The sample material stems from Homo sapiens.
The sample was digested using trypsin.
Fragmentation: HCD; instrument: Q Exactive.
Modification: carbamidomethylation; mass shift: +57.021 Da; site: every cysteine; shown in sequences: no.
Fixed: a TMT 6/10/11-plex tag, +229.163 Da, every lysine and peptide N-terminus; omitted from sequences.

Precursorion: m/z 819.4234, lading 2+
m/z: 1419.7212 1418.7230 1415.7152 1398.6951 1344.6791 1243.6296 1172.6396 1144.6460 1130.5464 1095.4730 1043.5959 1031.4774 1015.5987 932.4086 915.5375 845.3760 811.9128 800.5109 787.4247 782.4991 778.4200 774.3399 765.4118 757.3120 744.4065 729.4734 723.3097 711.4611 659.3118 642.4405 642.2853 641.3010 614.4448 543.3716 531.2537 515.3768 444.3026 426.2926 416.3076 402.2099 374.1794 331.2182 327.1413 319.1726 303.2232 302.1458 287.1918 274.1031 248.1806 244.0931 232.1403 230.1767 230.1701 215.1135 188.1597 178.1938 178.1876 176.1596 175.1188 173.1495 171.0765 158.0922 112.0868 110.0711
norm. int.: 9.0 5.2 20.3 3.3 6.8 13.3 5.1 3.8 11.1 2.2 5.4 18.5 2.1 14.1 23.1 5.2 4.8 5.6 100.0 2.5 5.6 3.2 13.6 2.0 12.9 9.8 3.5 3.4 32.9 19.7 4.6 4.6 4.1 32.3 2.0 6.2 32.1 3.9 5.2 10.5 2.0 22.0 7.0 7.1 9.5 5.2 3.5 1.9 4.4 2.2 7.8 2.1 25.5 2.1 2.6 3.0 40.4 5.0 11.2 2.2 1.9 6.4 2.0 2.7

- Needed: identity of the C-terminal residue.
  Residue: arginine (R).

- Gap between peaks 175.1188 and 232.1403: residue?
  The match is glycine (G): gap 57.0215, residue mass 57.0215.

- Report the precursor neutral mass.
  Neutral mass = 2 × (m/z − 1.00728) = 1636.832 Da.

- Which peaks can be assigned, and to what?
  175.1188 [y1 +R], 232.1403 [y2 +G], 319.1726 [y3 +S], 723.3097 [y6 +QEM(ox)], 1095.4730 [y10], 331.2182 [b1 +T], 444.3026 [b2 +L], 543.3716 [b3 +V], 642.4405 [b4 +V], 729.4734 [b5 +S], 800.5109 [b6 +A], 915.5375 [b7 +D], 1043.5959 [b8 +Q], 1172.6396 [b9 +E], 158.0922 [y1-NH3], 215.1135 [y2-NH3], 302.1458 [y3-NH3], 402.2099 [y4-CH4SO], 531.2537 [y5-CH4SO], 659.3118 [y6-CH4SO], 774.3399 [y7-CH4SO], 845.3760 [y8-CH4SO], 932.4086 [y9-CH4SO], 1031.4774 [y10-CH4SO], 1130.5464 [y11-CH4SO], 1243.6296 [y12-CH4SO], 426.2926 [b2-H2O], 711.4611 [b5-H2O], 782.4991 [b6-H2O], 303.2232 [a1], 416.3076 [a2], 515.3768 [a3], 614.4448 [a4], 1015.5987 [a8], 1144.6460 [a9], 787.4247 [precursor-CH4SO++], 274.1031 [int. SAD], 112.0868 [imm(R-NH3)], 230.1701 [whole tag]

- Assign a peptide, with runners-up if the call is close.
  * TLVVSADQEM(ox)SGR (confident, 99%)